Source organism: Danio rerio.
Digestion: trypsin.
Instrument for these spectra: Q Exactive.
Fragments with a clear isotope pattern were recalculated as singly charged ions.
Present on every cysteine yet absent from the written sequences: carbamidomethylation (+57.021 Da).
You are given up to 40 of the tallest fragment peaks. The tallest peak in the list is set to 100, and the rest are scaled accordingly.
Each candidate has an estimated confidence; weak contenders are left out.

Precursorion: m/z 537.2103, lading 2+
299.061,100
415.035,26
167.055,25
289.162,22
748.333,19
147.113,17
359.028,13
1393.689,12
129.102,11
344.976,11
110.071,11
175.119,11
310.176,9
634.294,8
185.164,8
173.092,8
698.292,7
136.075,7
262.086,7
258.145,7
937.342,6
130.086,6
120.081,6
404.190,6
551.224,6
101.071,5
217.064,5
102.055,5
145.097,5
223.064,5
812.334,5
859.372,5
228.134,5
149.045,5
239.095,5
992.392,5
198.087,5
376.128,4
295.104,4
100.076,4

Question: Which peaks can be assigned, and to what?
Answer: 175.119 y1 +R | 289.162 y2 +N | 404.190 y3 +D | 551.224 y4 +M[+15.9949] | 698.292 y5 +F | 812.334 y6 +N | 262.086 b2 +M[+15.9949]N | 376.128 b3 +N | 634.294 y5-CH4SO | 748.333 y6-CH4SO | 198.087 b2-CH4SO | 120.081 F immonium

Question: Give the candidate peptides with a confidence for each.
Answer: M[+15.9949]NNFM[+15.9949]DNR
Estimated confidence: firm, 99%